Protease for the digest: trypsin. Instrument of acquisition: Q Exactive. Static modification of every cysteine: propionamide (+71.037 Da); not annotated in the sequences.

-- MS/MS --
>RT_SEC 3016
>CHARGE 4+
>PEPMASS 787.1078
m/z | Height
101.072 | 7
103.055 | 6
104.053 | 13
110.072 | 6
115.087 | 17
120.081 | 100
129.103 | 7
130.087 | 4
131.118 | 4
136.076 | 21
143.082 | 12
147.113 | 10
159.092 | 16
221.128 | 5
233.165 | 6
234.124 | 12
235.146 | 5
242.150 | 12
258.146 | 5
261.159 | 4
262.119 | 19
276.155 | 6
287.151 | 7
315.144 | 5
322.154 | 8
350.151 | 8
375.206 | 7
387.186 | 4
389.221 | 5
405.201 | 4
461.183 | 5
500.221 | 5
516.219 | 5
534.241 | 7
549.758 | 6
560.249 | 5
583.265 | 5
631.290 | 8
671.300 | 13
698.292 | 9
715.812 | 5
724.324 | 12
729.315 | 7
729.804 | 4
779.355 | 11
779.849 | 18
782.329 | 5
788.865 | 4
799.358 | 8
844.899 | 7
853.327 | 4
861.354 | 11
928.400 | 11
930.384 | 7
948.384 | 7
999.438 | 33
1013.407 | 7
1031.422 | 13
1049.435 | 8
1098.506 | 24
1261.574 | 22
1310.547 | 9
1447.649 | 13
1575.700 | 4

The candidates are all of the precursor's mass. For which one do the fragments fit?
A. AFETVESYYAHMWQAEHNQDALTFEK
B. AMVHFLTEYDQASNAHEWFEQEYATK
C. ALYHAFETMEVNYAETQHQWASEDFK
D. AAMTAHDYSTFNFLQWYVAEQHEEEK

Final answer: D, AAMTAHDYSTFNFLQWYVAEQHEEEK. Matching b and y ions: 2 for A, 1 for B, 2 for C and 25 for D.

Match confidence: very high
Fragment assignments: 147.113: y1; 276.155: y2; 405.201: y3; 534.241: y4; 671.300: y5; 799.358: y6; 928.400: y7; 999.438: y8; 500.221: y8 2+; 1098.506: y9; 549.758: y9 2+; 1261.574: y10; 631.290: y10 2+; 1447.649: y11; 724.324: y11 2+; 1575.700: y12; 844.899: y13 2+; 143.082: b2; 583.265: b6; 698.292: b7; 861.354: b8; 948.384: b9; 1049.435: b10; 1310.547: b12; 729.315: b13 2+; 129.103: y1-H2O; 130.087: y1-NH3; 258.146: y2-H2O; 387.186: y3-H2O; 782.329: y6-NH3; 715.812: y11-NH3 2+; 779.355: y12-H2O 2+; 779.849: y12-NH3 2+; 930.384: b9-H2O; 1031.422: b10-H2O; 516.219: b10-H2O 2+; 115.087: a2; 233.165: internal-FL-CO; 234.124: internal-FN-CO; 242.150: internal-LQ; 261.159: internal-FL; 262.119: internal-FN; 287.151: internal-QW-CO; 315.144: internal-QW; 322.154: internal-WY-CO; 350.151: internal-WY; 375.206: internal-NFL; 389.221: internal-FLQ; 101.072: imm. Q; 104.053: imm. M; 110.072: imm. H; 120.081: imm. F; 136.076: imm. Y; 159.092: imm. W